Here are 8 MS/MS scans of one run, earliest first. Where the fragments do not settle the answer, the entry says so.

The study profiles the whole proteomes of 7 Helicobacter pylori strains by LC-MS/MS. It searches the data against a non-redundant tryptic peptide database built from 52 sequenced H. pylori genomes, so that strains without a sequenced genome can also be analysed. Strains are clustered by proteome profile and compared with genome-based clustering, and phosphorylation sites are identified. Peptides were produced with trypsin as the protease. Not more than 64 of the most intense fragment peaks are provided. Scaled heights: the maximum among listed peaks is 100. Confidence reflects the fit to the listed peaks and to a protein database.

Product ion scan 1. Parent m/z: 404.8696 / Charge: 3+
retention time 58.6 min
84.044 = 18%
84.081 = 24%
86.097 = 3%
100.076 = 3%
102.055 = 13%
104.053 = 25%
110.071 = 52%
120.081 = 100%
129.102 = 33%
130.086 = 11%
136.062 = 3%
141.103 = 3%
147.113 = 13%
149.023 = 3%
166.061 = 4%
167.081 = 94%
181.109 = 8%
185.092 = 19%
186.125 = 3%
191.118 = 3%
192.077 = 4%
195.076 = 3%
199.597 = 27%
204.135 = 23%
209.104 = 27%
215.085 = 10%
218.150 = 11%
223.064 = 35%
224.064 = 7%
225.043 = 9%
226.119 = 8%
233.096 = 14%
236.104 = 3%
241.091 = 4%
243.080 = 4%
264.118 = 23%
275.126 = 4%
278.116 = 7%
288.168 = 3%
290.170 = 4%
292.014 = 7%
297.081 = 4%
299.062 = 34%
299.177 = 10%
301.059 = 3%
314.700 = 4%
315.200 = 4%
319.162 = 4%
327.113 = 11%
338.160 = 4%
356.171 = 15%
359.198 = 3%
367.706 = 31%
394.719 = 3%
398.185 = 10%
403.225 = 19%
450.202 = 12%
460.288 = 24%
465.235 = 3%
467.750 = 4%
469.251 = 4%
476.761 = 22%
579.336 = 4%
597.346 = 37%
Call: EMFAHHGK[Carbamidomethyl]AK, probability 70%
Identified fragments: 120.08 [immonium F]; 110.07 [immonium H]; 597.35 [y5]; 129.10 [y1-H2O]; 367.71 [y6²⁺]; 209.10 [int AH]; 104.05 [immonium M]; 460.29 [y4]; 84.08 [immonium K-NH3]; 476.76 [y8²⁺]; 403.23 [y7²⁺]; 84.04 [immonium E-H2O]; 356.17 [int FAH]; 233.10 [a2]; 102.06 [a1]; 147.11 [y1]; 130.09 [y1-NH3]; 218.15 [y2]; 299.18 [y5²⁺]; 181.11 [int AH-CO]; 275.13 [int HH]; 243.08 [b2-H2O]

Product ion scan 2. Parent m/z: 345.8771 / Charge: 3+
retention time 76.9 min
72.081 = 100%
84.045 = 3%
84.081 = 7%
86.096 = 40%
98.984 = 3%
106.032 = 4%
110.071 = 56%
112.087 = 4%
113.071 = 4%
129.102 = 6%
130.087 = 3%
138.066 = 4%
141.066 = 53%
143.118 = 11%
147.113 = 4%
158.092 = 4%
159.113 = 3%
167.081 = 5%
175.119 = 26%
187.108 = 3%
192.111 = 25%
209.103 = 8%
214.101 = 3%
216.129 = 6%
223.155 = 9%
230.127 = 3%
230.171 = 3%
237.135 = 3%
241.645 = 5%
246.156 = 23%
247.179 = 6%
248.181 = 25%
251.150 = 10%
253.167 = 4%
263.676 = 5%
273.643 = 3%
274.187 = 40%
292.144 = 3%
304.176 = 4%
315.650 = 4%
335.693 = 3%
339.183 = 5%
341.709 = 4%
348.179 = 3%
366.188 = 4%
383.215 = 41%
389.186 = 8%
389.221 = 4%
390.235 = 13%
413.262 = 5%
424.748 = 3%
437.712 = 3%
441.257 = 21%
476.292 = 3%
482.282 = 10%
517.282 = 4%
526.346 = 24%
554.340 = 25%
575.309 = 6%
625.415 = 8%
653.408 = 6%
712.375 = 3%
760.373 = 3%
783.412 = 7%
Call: [Carbamidomethyl]-LRGGIVHAR, probability 30%
Identified fragments: 72.08 [immonium V]; 110.07 [immonium H]; 383.22 [y3]; 86.10 [immonium L/I]; 175.12 [y1]; 192.11 [y3²⁺]; 554.34 [b5]; 526.35 [a5]; 246.16 [y2]; 441.26 [b4]; 143.12 [a1]; 482.28 [y4]; 625.42 [a6]; 209.10 [int HA]; 653.41 [b6]; 241.65 [y4²⁺]; 413.26 [a4]; 158.09 [y1-NH3]; 112.09 [immonium R-NH3]; 366.19 [y3-NH3]; 237.14 [int VH]; 424.75 [y8-NH3²⁺]

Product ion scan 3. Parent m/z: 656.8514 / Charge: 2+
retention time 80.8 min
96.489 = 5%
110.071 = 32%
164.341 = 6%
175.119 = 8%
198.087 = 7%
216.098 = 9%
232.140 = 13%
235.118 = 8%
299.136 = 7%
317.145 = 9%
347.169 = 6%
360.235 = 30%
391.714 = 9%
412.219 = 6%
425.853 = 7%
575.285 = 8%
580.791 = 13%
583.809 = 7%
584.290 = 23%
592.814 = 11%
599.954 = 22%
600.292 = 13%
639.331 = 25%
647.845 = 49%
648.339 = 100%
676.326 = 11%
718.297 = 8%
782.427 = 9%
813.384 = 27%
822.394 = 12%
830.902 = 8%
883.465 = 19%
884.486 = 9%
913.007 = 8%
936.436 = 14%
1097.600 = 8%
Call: QSTITH[Carbamidomethyl]IDGRK, probability 60%; alternatively QSTITHID[Carbamidomethyl]GRK, probability 15%
Identified fragments for the leading candidate: 648.34 [precursor-NH3²⁺]; 647.85 [precursor-H2O²⁺]; 110.07 [immonium H]; 360.24 [y3]; 883.47 [y7]; 936.44 [b8-NH3]; 592.81 [y10²⁺]; 216.10 [b2]; 317.15 [b3]; 391.71 [y6²⁺]; 782.43 [y6]; 575.29 [b10-NH3²⁺]; 1097.60 [y9]; 583.81 [b10²⁺]; 198.09 [b2-H2O]; 299.14 [b3-H2O]; 412.22 [b4-H2O]

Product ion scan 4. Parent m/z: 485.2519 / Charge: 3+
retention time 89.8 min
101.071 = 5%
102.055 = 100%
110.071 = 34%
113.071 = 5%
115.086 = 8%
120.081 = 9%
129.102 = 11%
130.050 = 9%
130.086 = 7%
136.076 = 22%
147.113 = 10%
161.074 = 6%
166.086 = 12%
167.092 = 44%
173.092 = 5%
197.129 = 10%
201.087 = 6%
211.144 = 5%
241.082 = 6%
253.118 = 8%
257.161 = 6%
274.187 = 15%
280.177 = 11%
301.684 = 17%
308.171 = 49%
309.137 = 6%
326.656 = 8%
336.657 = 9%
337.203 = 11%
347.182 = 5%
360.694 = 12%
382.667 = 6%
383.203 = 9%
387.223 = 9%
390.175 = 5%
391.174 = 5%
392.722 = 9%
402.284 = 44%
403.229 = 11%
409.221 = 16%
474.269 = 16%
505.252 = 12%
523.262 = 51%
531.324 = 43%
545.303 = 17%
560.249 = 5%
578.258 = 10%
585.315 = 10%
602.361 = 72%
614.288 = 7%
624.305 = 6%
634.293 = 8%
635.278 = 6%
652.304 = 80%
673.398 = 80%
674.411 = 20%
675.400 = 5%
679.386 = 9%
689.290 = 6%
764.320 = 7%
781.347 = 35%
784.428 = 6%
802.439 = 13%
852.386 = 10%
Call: H[Carbamidomethyl]LTNEEAAEVRK, probability 45%; alternatively [Carbamidomethyl]-HLTNEEAAEVRK, probability 30%
Identified fragments for the leading candidate: 102.06 [immonium E]; 652.30 [b5]; 673.40 [y6]; 602.36 [y5]; 523.26 [b4]; 308.17 [b2]; 167.09 [a1]; 402.28 [y3]; 531.32 [y4]; 781.35 [b6]; 110.07 [immonium H]; 301.68 [y5²⁺]; 409.22 [b3]; 802.44 [y7]; 505.25 [b4-H2O]; 337.20 [y6²⁺]; 280.18 [a2]; 129.10 [y1-H2O]; 852.39 [b7]; 147.11 [y1]; 392.72 [y7-H2O²⁺]; 326.66 [b5²⁺]; 634.29 [b5-H2O]; 764.32 [b6-NH3]; 130.09 [y1-NH3]; 784.43 [y7-H2O]; 624.31 [a5]; 201.09 [int EA]; 382.67 [b6-NH3²⁺]; 635.28 [b5-NH3]; 257.16 [y4-H2O²⁺]; 391.17 [b6²⁺]; 173.09 [int EA-CO]

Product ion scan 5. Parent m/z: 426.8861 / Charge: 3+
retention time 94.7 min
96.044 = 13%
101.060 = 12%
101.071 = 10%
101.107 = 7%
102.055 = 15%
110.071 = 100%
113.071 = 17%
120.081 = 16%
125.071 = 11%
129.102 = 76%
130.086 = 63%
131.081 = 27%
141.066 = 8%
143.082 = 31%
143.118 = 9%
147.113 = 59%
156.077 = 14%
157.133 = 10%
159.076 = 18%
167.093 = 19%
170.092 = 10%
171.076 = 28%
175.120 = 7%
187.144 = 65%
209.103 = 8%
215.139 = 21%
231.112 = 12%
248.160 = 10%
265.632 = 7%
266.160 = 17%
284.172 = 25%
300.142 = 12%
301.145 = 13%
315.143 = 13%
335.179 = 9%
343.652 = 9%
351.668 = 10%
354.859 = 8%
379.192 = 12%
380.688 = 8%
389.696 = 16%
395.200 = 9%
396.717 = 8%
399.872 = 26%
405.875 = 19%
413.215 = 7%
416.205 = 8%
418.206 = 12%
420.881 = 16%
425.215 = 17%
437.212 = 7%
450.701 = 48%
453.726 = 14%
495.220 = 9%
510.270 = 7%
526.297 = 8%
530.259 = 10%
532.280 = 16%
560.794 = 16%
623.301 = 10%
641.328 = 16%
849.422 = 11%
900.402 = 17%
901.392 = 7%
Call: GTTIAH[Carbamidomethyl]DIEHK, probability 55%
Identified fragments: 110.07 [immonium H]; 129.10 [y1-H2O]; 130.09 [y1-NH3]; 147.11 [y1]; 131.08 [a2]; 284.17 [y2]; 159.08 [b2]; 266.16 [y2-H2O]; 641.33 [y5]; 420.88 [precursor-H2O³⁺]; 560.79 [y9²⁺]; 102.06 [immonium E]; 453.73 [y7²⁺]; 418.21 [y6²⁺]; 395.20 [y3-H2O]; 495.22 [int DIEH]; 141.07 [b2-H2O]; 526.30 [y4]; 413.22 [y3]; 101.11 [immonium K]; 510.27 [y8²⁺]

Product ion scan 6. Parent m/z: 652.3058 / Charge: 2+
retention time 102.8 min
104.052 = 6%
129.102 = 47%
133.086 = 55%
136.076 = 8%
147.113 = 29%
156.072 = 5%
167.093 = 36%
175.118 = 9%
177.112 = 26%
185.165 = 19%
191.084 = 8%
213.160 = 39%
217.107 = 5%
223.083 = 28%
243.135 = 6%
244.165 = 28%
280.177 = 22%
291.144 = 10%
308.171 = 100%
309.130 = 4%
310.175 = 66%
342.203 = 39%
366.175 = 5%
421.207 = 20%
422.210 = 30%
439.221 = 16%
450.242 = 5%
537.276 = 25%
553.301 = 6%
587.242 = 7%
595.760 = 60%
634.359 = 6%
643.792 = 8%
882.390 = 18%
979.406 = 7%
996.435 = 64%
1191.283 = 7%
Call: IH[Carbamidomethyl]NTEDGFASR, probability 90%
Mods: carbamidomethylation on H2
Identified fragments: 308.17 [b2]; 996.44 [y9]; 595.76 [y10²⁺]; 422.21 [b3]; 537.28 [y5]; 280.18 [a2]; 882.39 [y8]; 175.12 [y1]; 643.79 [precursor-NH3²⁺]; 587.24 [y10-NH3²⁺]; 979.41 [y9-NH3]

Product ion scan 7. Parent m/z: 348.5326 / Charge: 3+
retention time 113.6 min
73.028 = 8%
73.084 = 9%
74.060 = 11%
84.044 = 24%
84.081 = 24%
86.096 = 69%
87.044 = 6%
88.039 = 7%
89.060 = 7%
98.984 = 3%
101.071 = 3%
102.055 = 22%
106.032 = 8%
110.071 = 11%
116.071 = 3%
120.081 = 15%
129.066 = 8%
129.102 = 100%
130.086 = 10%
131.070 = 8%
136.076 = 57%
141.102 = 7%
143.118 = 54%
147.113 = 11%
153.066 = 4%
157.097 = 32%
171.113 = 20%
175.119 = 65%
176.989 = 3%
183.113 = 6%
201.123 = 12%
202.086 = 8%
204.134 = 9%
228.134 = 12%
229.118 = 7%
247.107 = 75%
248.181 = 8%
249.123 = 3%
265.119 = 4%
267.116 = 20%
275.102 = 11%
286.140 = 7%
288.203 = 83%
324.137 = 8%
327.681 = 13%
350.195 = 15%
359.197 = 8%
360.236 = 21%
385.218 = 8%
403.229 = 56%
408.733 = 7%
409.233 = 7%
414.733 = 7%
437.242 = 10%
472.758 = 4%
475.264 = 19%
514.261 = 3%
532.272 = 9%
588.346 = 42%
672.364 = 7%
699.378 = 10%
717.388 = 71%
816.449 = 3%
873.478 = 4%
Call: VAGVELD[Carbamidomethyl]RK, probability 25%
Identified fragments: 129.10 [y1-H2O]; 717.39 [y5]; 86.10 [immonium L/I]; 143.12 [a2]; 588.35 [y4]; 84.04 [immonium E-H2O]; 84.08 [immonium K-NH3]; 102.06 [immonium E]; 171.11 [b2]; 475.26 [y3]; 350.20 [y5-H2O²⁺]; 228.13 [b3]; 147.11 [y1]; 74.06 [y1²⁺]; 437.24 [y7²⁺]; 130.09 [y1-NH3]; 699.38 [y5-H2O]; 359.20 [y5²⁺]; 409.23 [y6²⁺ iso1]; 286.14 [int GVE]; 408.73 [y6²⁺]; 472.76 [y8²⁺]; 873.48 [y7]; 816.45 [y6]

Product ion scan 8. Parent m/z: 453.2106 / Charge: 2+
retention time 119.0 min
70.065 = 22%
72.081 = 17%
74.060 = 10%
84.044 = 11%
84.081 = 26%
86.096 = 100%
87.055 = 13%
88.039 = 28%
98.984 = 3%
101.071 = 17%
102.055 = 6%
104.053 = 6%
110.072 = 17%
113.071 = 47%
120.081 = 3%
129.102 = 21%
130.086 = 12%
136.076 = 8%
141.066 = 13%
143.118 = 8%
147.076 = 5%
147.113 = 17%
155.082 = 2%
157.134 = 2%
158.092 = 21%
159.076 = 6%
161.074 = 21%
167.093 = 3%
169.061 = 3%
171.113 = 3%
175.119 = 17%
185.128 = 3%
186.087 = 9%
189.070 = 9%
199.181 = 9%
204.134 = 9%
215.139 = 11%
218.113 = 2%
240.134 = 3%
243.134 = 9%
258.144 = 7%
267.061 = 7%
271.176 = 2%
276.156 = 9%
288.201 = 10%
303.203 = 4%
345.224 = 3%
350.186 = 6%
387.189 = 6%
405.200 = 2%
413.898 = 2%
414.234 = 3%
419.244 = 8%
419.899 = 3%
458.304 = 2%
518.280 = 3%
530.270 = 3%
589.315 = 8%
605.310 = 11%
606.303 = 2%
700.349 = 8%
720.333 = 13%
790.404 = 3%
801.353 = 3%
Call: NADE[Carbamidomethyl]MLR, probability 70%
Identified fragments: 86.10 [immonium L/I]; 88.04 [immonium D]; 158.09 [a2]; 175.12 [y1]; 87.06 [a1]; 720.33 [y5]; 605.31 [y4]; 288.20 [y2]; 186.09 [b2]; 419.24 [y3]; 387.19 [y6-H2O²⁺]; 104.05 [immonium M]; 169.06 [b2-NH3]; 271.18 [y2-NH3]